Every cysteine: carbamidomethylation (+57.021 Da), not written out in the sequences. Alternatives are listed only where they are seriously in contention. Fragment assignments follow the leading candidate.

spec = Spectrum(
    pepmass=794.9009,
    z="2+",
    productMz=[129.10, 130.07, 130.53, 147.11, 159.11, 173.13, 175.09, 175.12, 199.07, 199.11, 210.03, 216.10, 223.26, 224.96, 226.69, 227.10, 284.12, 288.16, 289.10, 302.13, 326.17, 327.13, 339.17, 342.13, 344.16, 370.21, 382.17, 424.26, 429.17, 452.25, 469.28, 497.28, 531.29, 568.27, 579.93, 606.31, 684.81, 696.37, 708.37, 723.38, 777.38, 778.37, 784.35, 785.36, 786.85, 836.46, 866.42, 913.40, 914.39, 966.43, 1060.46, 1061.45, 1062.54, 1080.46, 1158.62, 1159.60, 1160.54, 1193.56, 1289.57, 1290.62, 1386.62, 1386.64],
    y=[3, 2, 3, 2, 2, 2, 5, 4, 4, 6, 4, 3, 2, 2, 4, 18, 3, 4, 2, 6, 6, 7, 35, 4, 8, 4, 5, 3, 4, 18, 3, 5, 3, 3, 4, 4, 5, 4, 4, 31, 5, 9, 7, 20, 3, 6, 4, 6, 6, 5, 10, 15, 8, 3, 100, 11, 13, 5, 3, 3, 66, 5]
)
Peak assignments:
159.11	a2
175.12	y1
284.12	b3-H2O
302.13	b3
342.13	int(DEP)
497.28	y4
531.29	y9++
723.38	y6
836.46	y7
866.42	b8
1158.62	y10
Putative peptide: VSDEPPQLPEPQPR
P(correct): 99%
Elemental formula: C69H109N19O24 | Monoisotopic mass: 1587.7893 Da | Explained intensity: 30% | Cleavages seen: 7 of 13 | Source protein: ATP-dependent DNA helicase Q4 (RECQL4, O94761) | Position in protein: 155-168 | Order taken from the database: V1-D3, P6-Q7, P9-E10, P11-P13

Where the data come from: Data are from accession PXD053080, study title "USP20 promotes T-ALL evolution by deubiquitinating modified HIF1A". In terms of species, the sample is from Homo sapiens. The sample: material: cell lysate immunoprecipitate; genotype: USP20-Flag overexpression; treatment: anti-Flag (USP20-Flag) pull-down. Proteins were subjected to digestion with trypsin. Instrument | Orbitrap Exploris 480. Fragments with a clear isotope pattern were recalculated as singly charged ions.